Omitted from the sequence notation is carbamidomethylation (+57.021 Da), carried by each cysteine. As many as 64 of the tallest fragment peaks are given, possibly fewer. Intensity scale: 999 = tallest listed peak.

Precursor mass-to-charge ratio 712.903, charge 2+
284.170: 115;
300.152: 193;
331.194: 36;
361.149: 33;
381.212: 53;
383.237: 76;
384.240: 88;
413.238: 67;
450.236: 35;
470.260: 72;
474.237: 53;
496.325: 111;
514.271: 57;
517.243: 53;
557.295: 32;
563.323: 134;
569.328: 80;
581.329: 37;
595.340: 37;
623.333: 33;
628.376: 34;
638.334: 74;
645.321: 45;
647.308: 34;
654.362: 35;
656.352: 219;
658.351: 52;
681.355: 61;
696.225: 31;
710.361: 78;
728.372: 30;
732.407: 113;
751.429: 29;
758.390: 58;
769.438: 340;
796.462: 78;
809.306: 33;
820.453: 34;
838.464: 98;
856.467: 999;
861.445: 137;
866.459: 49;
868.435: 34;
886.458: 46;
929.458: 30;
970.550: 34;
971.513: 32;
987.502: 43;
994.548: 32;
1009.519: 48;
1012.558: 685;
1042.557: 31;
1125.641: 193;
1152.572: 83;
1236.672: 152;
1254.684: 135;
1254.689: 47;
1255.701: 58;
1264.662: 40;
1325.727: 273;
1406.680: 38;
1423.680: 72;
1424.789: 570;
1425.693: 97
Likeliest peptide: VAELRSLCIVHK [high]
Modified residues: only the fixed ones
Monoisotopic mass: 1423.7970 Da
Intensity explained: 68%
Precursor neutral mass: 1423.791 Da
Annotation: y2 at 284.170, b3 at 300.152, SLC internal at 361.149, y3 at 383.237, b4 at 413.238, SLCI internal at 474.237, y4 at 496.325, y9++ at 563.323, b5 at 569.328, y11-H2O++ at 654.362, y5 at 656.352, b7-H2O at 751.429, y6 at 769.438, y7-H2O at 838.464, y7 at 856.467, y8-H2O at 994.548, y8 at 1012.558, b9 at 1042.557, y9 at 1125.641, y10-H2O at 1236.672, y10 at 1254.689, y10 isotope at 1255.701, y11 at 1325.727, precursor at 1424.789

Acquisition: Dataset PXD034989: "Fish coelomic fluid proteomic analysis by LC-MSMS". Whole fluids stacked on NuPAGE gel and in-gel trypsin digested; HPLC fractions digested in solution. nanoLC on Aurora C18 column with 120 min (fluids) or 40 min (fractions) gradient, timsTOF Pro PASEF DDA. Protein cleavage by trypsin. The spectra were recorded on timsTOF Pro.